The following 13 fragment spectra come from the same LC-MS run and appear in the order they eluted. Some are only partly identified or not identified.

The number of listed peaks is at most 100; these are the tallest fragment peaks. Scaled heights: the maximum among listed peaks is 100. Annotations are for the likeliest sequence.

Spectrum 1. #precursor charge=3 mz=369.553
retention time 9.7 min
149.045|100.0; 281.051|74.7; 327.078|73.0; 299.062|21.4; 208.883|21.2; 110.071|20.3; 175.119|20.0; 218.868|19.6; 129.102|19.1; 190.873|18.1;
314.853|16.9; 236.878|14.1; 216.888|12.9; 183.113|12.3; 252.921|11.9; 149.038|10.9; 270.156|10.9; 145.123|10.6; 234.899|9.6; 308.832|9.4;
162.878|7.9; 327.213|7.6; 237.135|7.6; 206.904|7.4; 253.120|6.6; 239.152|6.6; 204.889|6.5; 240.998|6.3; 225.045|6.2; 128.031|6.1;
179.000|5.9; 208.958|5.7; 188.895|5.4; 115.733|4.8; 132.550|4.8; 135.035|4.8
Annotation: none
Peptide candidates: unassigned

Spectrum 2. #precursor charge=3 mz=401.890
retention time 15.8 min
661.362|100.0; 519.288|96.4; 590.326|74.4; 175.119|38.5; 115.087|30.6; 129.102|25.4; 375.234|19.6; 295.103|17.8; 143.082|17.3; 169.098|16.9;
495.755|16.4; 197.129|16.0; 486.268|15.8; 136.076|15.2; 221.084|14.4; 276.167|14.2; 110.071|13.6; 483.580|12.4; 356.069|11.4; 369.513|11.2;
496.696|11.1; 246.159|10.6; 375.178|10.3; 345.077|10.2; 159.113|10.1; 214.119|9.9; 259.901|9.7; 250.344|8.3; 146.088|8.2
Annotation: none
Peptide candidates: none found

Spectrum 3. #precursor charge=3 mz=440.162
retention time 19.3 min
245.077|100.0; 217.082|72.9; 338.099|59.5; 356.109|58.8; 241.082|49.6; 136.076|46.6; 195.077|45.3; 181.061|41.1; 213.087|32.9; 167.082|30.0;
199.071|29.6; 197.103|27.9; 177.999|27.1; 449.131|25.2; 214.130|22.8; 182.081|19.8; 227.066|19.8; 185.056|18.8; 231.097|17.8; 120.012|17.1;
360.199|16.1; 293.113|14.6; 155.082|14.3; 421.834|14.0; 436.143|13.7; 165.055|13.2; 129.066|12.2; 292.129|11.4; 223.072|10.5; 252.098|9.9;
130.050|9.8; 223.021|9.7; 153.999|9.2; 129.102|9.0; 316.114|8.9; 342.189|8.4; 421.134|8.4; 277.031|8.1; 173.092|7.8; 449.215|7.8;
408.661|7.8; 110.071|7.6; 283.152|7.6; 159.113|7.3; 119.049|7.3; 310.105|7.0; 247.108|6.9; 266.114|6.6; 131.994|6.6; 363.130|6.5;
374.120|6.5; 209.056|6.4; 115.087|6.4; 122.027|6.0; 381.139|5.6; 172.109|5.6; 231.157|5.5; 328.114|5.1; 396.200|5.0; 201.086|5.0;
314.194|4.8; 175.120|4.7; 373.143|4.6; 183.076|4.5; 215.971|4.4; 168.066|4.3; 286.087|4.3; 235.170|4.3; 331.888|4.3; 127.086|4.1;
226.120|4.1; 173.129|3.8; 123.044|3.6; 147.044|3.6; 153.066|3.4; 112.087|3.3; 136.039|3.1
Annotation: none
Peptide candidates: not identified

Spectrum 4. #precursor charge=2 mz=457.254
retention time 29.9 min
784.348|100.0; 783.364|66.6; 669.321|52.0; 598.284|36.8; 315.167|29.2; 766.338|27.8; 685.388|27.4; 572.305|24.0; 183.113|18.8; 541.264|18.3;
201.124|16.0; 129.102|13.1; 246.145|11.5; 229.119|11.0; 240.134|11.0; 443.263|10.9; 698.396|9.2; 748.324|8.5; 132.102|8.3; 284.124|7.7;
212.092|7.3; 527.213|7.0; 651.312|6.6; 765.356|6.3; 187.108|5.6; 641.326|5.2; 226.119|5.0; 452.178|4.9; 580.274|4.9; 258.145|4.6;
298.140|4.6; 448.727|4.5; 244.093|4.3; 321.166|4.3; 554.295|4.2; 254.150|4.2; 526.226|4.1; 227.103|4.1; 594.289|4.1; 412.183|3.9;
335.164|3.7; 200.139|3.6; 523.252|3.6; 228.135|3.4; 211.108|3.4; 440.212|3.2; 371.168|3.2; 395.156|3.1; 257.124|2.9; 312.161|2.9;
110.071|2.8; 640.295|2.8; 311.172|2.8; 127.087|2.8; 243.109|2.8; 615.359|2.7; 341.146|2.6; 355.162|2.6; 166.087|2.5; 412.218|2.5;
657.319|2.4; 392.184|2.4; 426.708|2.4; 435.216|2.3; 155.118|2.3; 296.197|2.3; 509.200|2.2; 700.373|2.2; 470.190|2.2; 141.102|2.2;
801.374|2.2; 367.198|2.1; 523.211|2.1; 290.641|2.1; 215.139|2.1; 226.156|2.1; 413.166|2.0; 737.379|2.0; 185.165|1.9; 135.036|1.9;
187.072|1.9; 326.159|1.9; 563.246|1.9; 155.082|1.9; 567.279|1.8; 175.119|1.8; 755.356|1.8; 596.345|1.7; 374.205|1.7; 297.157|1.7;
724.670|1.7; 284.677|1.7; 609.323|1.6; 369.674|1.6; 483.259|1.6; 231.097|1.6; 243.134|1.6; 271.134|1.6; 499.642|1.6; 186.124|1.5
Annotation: none
Peptide candidates: no confident match
Several fragments fit a peptide of similar m/z: KEGPEGANL (2+, m/z 457.73): 132.102 is y1, 246.145 is y2, 258.145 is b2, 315.167 is b3, 374.205 is y4, 412.218 is b4, 541.264 is b5, 598.284 is b6, 657.319 is y7, 669.321 is b7, 783.364 is b8

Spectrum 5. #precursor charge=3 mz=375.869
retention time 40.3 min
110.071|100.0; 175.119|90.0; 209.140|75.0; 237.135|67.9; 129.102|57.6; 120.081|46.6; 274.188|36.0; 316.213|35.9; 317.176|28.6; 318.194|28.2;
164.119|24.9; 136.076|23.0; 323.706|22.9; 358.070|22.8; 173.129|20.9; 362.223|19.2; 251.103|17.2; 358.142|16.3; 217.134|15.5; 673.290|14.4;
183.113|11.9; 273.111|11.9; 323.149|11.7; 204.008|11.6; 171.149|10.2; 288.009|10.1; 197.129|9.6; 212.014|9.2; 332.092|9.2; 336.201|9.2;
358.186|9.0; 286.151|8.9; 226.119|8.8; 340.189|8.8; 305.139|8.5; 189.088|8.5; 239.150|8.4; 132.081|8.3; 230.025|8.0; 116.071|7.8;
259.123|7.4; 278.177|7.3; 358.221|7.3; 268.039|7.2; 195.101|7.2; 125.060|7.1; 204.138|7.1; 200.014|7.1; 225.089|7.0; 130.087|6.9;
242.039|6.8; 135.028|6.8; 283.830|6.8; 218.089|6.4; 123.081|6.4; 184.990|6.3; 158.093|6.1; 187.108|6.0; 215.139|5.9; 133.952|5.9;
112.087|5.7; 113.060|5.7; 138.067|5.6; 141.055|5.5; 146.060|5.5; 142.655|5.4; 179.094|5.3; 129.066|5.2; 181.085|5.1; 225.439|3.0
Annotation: none
Peptide candidates: no confident match

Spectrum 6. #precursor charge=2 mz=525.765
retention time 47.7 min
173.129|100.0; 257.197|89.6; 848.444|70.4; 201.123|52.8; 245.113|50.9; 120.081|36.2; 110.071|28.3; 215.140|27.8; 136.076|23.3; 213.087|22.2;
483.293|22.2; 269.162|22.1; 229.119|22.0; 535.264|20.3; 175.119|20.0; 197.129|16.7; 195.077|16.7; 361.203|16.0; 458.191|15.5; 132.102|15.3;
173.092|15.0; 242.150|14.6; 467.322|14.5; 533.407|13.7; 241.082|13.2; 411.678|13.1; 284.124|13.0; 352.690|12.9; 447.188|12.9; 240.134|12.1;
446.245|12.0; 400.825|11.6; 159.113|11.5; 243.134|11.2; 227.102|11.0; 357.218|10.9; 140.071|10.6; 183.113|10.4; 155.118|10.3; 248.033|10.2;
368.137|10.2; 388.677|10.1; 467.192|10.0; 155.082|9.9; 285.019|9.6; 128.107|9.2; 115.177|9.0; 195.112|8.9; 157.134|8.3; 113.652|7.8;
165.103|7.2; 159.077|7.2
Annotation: none
Peptide candidates: not identified

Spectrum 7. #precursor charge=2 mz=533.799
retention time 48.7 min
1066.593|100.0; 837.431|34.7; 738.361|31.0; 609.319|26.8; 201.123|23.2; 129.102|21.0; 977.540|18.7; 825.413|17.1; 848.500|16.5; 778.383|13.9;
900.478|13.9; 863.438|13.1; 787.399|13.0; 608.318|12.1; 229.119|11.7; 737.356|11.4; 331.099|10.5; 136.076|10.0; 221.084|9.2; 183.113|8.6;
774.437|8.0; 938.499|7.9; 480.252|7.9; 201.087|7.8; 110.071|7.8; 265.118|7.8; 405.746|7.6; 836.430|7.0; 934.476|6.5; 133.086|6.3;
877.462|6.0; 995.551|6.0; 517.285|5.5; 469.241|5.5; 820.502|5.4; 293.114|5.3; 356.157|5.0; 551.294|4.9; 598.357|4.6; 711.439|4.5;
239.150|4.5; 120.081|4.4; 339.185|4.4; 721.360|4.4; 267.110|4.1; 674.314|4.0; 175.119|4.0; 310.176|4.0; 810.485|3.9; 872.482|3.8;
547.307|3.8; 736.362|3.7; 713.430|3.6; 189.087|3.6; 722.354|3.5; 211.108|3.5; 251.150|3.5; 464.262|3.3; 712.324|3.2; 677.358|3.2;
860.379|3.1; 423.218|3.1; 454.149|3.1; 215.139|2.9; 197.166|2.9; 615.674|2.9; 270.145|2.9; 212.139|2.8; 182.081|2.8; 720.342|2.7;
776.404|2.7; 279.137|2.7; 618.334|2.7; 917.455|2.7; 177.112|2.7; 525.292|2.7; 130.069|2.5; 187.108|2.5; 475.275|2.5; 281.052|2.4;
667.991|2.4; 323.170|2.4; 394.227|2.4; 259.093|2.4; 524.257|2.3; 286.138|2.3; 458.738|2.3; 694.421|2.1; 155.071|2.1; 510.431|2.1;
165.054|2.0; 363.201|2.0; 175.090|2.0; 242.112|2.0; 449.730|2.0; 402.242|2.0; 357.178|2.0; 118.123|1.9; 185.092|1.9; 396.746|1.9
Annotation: 110.071 is imm H, 201.087 is y2-H2O, 356.157 is y3, 469.241 is y4, 525.292 is prec-NH3 2+, 598.357 is b5, 694.421 is b6-NH3, 711.439 is b6, 712.324 is y6, 820.502 is a7, 825.413 is y7, 848.500 is b7, 938.499 is y8, 977.540 is b8, 1066.593 is prec
Peptide candidates:
- KLLQDLHEA - high, 90%
Monoisotopic mass: 1065.5819 Da; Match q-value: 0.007; Protein: Bromodomain-containing protein 9 (BRD9, Q9H8M2); Location: 529-537

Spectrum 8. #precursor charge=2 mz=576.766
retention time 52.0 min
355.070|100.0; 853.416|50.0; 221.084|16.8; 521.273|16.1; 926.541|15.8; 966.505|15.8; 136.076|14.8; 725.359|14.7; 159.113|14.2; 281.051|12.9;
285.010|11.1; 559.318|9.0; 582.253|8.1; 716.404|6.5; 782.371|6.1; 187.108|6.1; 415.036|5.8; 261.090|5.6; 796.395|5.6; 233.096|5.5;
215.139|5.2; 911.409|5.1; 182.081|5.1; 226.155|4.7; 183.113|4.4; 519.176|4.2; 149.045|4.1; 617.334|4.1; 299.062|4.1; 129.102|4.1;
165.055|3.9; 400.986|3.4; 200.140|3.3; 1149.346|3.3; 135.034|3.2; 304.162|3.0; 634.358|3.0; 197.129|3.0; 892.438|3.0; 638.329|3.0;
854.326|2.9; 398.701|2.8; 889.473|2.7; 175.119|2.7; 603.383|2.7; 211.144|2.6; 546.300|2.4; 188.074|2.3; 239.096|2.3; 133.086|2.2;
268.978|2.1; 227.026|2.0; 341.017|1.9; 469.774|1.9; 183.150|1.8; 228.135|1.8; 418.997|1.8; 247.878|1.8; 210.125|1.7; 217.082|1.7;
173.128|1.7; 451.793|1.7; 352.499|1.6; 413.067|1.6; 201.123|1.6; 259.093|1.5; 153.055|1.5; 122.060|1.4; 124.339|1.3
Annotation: 136.076 is imm Y, 182.081 is y1, 233.096 is a2, 261.090 is b2, 519.176 is b4, 521.273 is y4, 617.334 is y5-NH3, 634.358 is y5, 892.438 is y7
Peptide candidates:
- MEEEIPKNY - moderate, 65%
- anything else - very low, 35%

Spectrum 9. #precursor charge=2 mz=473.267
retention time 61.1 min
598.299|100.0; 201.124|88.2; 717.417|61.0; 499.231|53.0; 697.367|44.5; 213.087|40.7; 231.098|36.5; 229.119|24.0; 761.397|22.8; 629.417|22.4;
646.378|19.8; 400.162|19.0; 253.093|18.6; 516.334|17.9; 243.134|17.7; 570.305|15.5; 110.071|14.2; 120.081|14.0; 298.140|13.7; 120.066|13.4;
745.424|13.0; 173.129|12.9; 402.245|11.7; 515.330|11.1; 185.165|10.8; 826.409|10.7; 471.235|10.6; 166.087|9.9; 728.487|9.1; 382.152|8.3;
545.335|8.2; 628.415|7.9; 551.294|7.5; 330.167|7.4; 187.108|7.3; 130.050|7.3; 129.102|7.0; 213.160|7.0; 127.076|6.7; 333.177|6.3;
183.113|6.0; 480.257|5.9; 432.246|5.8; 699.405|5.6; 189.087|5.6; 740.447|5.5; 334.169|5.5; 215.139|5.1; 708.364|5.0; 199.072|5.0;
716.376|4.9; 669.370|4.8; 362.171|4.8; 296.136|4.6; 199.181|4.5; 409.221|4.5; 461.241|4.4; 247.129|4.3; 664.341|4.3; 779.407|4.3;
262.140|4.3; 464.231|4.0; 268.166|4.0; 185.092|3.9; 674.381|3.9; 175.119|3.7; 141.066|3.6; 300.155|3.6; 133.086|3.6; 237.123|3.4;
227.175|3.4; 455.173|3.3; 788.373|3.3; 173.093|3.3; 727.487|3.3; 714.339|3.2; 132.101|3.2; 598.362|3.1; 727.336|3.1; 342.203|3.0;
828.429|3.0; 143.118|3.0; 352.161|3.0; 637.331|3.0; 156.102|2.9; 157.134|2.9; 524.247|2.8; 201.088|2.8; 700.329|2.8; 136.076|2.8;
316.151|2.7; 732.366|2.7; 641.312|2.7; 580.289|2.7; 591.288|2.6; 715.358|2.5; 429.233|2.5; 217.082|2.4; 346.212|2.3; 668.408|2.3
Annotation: 129.102 is y1-H2O, 201.124 is a2, 229.119 is b2, 262.140 is y2, 300.155 is b3, 316.151 is y3-NH3, 333.177 is y3, 432.246 is y4, 545.335 is y5, 646.378 is y6, 699.405 is y7-H2O, 717.417 is y7
Peptide candidates:
- DIATIVADK - high, 95%
Monoisotopic mass: 944.5179 Da; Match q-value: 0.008; Protein: Ribosome maturation protein SBDS (SBDS, Q9Y3A5); Location: 110-118

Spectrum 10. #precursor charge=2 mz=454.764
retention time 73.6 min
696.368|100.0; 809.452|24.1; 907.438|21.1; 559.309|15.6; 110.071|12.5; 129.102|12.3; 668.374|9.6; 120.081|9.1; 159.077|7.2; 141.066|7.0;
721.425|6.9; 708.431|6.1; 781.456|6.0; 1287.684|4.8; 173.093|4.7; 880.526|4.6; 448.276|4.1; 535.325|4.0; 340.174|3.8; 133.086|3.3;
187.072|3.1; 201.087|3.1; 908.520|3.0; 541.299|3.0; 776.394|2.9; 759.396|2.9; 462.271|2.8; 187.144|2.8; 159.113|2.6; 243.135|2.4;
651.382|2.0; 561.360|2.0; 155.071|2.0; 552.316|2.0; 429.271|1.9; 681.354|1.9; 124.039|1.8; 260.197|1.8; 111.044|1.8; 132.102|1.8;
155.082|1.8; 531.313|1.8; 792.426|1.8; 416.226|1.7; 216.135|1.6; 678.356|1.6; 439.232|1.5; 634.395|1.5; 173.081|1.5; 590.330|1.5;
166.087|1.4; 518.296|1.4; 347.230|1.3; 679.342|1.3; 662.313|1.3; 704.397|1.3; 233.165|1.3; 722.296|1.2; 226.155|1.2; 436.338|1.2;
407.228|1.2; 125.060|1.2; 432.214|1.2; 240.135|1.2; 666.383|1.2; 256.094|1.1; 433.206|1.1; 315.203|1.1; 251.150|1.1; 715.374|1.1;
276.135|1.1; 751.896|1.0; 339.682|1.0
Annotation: none
Peptide candidates: not identified

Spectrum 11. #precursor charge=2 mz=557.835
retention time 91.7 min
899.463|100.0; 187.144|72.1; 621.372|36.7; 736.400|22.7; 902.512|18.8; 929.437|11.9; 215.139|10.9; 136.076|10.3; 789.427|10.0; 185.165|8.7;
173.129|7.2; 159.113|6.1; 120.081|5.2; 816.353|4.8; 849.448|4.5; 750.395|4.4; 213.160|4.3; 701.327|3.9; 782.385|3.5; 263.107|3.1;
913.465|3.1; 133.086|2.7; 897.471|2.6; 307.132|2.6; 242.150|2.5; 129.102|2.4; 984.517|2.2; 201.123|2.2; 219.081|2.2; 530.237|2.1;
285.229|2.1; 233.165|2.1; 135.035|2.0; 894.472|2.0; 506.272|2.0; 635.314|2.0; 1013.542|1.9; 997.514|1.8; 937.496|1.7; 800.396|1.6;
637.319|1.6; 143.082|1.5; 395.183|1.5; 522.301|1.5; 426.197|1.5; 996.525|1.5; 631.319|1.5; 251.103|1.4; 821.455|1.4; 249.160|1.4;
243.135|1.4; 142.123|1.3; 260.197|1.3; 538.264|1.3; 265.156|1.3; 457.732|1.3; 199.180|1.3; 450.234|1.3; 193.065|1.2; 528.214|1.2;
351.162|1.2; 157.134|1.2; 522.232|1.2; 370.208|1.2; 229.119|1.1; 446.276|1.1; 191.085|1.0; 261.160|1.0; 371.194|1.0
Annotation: none
Peptide candidates: none found

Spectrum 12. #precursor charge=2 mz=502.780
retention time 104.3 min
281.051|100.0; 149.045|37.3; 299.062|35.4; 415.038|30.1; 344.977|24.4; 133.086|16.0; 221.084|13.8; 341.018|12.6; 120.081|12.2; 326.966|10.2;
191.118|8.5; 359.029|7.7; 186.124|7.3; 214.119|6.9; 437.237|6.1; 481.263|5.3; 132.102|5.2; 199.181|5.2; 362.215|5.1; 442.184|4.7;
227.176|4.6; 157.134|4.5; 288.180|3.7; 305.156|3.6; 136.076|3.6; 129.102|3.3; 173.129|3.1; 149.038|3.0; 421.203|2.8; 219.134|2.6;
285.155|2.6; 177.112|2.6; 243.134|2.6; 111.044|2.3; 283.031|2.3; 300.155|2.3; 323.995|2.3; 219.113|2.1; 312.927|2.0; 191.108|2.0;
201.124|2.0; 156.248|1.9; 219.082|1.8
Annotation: none
Peptide candidates: no confident match

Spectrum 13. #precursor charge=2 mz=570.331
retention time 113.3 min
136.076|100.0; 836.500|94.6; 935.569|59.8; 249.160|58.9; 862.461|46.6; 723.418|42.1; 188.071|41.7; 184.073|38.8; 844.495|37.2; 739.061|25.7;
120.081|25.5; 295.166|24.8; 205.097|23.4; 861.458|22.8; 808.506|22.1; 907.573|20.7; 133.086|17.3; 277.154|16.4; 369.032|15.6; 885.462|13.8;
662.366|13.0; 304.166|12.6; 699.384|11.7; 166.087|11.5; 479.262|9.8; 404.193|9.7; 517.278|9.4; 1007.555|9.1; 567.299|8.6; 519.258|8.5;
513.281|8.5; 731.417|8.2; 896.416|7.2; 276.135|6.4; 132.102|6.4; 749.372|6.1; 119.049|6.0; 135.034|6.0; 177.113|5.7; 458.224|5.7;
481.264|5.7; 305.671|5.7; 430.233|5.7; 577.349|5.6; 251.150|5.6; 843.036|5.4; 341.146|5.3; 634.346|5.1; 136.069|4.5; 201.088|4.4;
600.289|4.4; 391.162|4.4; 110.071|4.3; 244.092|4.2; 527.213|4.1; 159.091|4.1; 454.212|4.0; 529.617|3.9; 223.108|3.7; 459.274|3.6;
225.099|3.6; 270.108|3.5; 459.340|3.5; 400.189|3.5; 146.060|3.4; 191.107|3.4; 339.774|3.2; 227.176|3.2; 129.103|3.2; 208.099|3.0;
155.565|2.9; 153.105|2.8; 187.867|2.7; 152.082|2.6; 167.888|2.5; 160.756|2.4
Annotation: 159.091 is imm W, 205.097 is y1, 304.166 is y2, 305.671 is b5 2+, 513.281 is b4, 723.418 is b6, 808.506 is a7, 836.500 is b7, 907.573 is a8, 935.569 is b8
Peptide candidates:
- RENLPLIVW - high, 95%
Monoisotopic mass: 1138.6499 Da; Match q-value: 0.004; Protein: Dolichol-phosphate mannosyltransferase subunit 1 (DPM1, O60762); Location: 37-45

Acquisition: Species of origin: Homo sapiens. Sample details: material: primary tumor tissue (colon); clinical group: colorectal adenocarcinoma; extract: HLA class I peptides (W6/32 immunoprecipitation). The peptides were measured without protease digestion. Data acquired on Orbitrap Ascend.